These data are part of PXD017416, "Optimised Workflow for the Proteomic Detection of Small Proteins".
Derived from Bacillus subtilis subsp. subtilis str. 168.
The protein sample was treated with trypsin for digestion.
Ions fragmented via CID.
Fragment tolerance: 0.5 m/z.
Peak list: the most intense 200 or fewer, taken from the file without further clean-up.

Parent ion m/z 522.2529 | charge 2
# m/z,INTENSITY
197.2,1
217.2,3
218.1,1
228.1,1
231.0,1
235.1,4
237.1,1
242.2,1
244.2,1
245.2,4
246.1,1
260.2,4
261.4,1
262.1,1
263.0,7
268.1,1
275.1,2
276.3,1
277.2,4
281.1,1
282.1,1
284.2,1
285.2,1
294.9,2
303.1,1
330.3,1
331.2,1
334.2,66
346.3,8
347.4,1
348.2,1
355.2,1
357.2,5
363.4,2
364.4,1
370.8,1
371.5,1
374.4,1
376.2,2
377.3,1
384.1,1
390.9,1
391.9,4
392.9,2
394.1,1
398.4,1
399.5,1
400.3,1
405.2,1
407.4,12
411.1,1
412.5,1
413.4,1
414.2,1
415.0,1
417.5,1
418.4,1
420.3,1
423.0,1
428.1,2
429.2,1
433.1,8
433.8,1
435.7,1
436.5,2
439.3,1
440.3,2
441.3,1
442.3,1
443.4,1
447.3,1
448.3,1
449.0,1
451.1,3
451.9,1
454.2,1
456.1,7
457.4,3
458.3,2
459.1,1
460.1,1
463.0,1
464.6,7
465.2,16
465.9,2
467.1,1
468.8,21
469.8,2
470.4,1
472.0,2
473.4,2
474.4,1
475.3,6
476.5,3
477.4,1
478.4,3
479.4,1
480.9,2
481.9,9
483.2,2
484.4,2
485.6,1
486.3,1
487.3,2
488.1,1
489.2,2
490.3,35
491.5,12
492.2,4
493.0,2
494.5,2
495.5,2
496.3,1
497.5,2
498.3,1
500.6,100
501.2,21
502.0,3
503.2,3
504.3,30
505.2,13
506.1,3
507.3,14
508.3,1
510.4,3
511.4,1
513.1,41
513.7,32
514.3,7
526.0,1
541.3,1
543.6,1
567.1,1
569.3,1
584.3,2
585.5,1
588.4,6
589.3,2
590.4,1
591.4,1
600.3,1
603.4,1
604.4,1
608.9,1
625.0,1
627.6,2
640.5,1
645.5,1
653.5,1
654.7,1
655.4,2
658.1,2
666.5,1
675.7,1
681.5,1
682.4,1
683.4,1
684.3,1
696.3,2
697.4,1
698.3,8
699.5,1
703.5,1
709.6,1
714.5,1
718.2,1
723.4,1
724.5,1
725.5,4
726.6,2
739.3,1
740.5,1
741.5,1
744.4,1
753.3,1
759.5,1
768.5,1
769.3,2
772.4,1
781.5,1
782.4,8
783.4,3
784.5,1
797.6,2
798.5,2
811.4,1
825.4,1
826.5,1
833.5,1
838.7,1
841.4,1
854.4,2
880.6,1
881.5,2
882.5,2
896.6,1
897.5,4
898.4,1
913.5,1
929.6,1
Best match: [Carbamyl]-AM[Oxidation]GHIEAGAK
Estimated confidence: 0.75
Peak assignments: 346.3 y4, 475.3 y5, 588.4 y6, 725.5 y7, 782.4 y8, 391.9 y8²⁺, 465.2 y9²⁺, 698.3 b6, 897.5 b9, 513.1 precursor-H2O²⁺, 589.3 y6 M+1, 699.5 b6 M+1, 726.6 y7 M+1, 783.4 y8 M+1, 898.4 b9 M+1